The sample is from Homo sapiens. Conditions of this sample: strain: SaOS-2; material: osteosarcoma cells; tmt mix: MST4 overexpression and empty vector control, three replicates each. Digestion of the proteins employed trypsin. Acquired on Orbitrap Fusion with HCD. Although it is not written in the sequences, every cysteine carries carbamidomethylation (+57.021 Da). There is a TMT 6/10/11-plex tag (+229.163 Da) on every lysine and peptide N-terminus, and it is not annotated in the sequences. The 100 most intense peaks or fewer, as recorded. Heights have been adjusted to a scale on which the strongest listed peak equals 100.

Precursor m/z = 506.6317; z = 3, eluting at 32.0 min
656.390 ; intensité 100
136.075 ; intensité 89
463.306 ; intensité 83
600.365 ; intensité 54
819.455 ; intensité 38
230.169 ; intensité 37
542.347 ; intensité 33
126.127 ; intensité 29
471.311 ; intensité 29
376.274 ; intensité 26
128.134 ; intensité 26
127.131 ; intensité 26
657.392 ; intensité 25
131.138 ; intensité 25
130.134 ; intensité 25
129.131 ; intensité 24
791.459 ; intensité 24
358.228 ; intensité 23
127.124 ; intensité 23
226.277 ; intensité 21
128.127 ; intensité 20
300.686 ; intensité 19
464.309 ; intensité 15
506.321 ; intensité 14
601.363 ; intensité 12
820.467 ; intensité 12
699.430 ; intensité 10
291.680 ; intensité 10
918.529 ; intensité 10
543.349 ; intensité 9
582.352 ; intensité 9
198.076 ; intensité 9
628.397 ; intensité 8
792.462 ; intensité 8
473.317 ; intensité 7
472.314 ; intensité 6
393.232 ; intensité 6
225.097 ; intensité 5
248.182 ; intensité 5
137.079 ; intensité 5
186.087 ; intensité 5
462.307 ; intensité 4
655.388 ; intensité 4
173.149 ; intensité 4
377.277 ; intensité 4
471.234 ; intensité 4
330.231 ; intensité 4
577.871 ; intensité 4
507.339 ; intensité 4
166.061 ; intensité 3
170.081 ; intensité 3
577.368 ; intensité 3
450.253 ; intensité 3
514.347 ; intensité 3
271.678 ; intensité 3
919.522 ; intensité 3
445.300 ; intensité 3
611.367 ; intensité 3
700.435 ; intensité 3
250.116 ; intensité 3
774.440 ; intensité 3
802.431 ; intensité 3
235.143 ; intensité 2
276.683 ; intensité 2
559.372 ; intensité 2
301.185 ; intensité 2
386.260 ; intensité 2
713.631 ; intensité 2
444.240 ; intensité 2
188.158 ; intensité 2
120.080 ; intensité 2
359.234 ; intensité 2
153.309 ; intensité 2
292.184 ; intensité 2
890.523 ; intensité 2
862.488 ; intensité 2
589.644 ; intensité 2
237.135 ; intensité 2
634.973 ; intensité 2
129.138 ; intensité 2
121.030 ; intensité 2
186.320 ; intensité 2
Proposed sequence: QLANYVHSK
Match probability: 99%
PTMs: only the fixed ones
Calculated monoisotopic mass: 1516.8768 Da
Precursor error: -2.3 ppm
Bonds covered: 8 of 8
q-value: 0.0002
Precursor neutral mass: 1516.873 Da
Peak assignments:
- reporter, 126.13
- reporter, 127.12
- reporter, 127.13
- reporter, 128.13
- reporter, 128.13
- reporter, 129.13
- reporter, 129.14
- reporter, 130.13
- reporter, 131.14
- imm(Y), 136.08
- imm(Y)+i, 137.08
- int(AN), 186.09
- int(HS), 225.10
- intact tag, 230.17
- int(VH), 237.14
- y3-H2O^2, 291.68
- y3-H2O^2+i, 292.18
- y3^2, 300.69
- y3^2+i, 301.19
- a1, 330.23
- b1, 358.23
- b1+i, 359.23
- y1, 376.27
- y1+i, 377.28
- y2-H2O, 445.30
- y2, 463.31
- y2+i, 464.31
- b2, 471.31
- b2+i, 472.31
- b3, 542.35
- b3+i, 543.35
- y3-H2O, 582.35
- y3, 600.37
- y3+i, 601.36
- a4, 628.40
- b4, 656.39
- b4+i, 657.39
- y4, 699.43
- y4+i, 700.44
- a5, 791.46
- a5+i, 792.46
- b5-NH3, 802.43
- b5, 819.46
- y5, 862.49
- a6, 890.52
- b6, 918.53